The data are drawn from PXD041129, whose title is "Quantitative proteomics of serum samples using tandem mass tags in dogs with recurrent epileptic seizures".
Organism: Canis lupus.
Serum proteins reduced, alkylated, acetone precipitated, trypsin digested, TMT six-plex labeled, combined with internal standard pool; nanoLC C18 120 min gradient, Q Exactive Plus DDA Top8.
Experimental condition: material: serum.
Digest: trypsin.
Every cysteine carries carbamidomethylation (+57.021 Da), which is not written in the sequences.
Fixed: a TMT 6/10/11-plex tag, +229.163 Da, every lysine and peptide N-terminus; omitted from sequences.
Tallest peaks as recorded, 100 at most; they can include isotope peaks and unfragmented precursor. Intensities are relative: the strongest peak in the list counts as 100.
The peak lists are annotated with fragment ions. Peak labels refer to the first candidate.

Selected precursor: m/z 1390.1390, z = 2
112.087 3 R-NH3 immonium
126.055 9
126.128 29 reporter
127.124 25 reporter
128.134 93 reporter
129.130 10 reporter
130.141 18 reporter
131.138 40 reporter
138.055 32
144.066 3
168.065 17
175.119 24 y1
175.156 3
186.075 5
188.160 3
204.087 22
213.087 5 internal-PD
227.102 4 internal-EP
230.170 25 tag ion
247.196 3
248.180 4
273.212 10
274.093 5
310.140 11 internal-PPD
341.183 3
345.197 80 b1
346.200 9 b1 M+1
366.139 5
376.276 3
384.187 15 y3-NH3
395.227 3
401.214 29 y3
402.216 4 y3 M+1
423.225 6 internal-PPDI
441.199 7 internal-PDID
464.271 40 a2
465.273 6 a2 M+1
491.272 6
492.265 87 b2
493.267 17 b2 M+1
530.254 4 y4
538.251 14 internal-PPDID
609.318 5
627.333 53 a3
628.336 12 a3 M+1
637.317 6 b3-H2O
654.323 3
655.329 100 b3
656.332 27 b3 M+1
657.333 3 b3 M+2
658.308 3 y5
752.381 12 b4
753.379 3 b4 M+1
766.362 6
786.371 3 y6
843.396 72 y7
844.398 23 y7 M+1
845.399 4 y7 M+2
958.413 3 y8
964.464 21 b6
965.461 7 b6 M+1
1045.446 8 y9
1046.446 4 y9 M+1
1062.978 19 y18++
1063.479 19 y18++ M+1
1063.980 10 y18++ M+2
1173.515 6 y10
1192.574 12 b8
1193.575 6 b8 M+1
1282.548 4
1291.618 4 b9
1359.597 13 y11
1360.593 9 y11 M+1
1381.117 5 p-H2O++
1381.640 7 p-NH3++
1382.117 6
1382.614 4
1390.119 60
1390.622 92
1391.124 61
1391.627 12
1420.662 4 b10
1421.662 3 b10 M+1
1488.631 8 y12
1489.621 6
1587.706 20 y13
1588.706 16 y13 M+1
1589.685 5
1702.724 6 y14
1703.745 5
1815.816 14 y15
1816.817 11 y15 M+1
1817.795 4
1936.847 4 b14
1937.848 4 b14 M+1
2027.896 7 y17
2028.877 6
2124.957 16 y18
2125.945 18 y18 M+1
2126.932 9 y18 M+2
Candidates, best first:
1) DFYPPDIDVEWQSN[+0.9840]GQQEPER [0.99]
Chemical formula: C120[13C]4H176N29[15N]O43; Monoisotopic mass: 2778.2612 Da; Error: +0.8 ppm; Matched intensity: 75%; Backbone bonds with an ion: 18 of 20; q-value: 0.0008; Neutral mass: 2778.263 Da; Stretches of unproven order: P5-D6, P19-E20